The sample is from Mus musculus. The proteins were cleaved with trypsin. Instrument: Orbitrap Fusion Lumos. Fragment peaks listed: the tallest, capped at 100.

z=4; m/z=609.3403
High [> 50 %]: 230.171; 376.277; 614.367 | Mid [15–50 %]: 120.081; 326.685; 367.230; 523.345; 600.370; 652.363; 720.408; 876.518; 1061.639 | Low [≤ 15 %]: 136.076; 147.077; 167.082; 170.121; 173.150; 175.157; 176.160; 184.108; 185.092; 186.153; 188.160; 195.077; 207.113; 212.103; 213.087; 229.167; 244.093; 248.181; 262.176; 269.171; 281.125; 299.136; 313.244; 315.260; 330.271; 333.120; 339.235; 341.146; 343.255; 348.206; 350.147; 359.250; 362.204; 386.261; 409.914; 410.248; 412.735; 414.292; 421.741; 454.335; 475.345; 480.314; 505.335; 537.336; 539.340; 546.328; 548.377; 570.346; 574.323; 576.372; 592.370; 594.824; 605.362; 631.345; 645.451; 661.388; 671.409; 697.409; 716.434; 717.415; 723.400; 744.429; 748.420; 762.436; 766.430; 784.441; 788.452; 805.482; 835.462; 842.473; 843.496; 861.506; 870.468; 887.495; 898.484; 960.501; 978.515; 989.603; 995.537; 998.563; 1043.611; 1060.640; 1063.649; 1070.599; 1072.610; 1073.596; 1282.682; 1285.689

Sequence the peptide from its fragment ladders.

Taking the precursor at m/z 609.3403 with its charge of 4+, we get a neutral mass of 2433.332 Da.

With water plus a proton (19.018) as the starting point, the y ladder from the C-terminus reads:
y1 376.277: +357.259 = K(+229.16)
y2 523.345: +147.068 = F
y4 697.409: +174.064 = a gap consistent with S + S
y5 784.441: +87.032 = S
y6 898.484: +114.043 = N
y7 995.537: +97.053 = P
Gap between the last y ion and the whole peptide (MH+): 1438.80 = an unassigned stretch

The b-ion series, read from the N-terminus, with a start of 1.007 (one proton):
b1 367.230: +366.223 = H with the terminal +229.16
b2 480.314: +113.084 = L/I
b3 537.336: +57.022 = G
b4 652.363: +115.027 = D
b5 723.400: +71.037 = A
b6 870.468: +147.068 = F

The complement of y 995.537 lies 569.34 from b 870.468: an unassigned stretch

These steps get as far as [+229.1629]-HLGDAF[gap 569.34]PNS[gap 174.064]FK[+229.1629], leaving the gaps open. L stands for leucine or isoleucine, which have the same mass.

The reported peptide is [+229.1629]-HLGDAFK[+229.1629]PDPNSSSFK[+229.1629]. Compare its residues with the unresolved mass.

569.34: K[+229.1629]PD, 569.338 by calculation
174.064: SS, 174.064 by calculation
Total: 2433.326 Da calculated, 2433.332 Da from the precursor.

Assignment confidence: 0.99
Annotation: 120.081 -> F immonium; 184.108 -> internal PN-CO; 185.092 -> internal PD-CO; 212.103 -> internal PN; 213.087 -> internal PD; 230.171 -> intact tag; 244.093 -> internal GDA; 262.176 -> y2²⁺; 269.171 -> b3²⁺; 281.125 -> internal PNS-H2O; 299.136 -> internal PNS; 326.685 -> b4²⁺; 339.235 -> a1; 359.250 -> y1-NH3; 362.204 -> b5²⁺; 367.230 -> b1; 376.277 -> y1; 409.914 -> b7³⁺; 410.248 -> b7³⁺ isotope; 480.314 -> b2; 505.335 -> y2-H2O; 523.345 -> y2; 537.336 -> b3; 570.346 -> internal K[+229.1629]PD; 576.372 -> internal AFK[+229.1629]; 592.370 -> y3-H2O; 605.362 -> b7-H2O²⁺; 614.367 -> b7²⁺; 652.363 -> b4; 697.409 -> y4; 717.415 -> internal FK[+229.1629]PD; 720.408 -> b9²⁺; 723.400 -> b5; 766.430 -> y5-H2O; 784.441 -> y5; 842.473 -> a6; 870.468 -> b6; 898.484 -> y6; 978.515 -> y7-NH3; 995.537 -> y7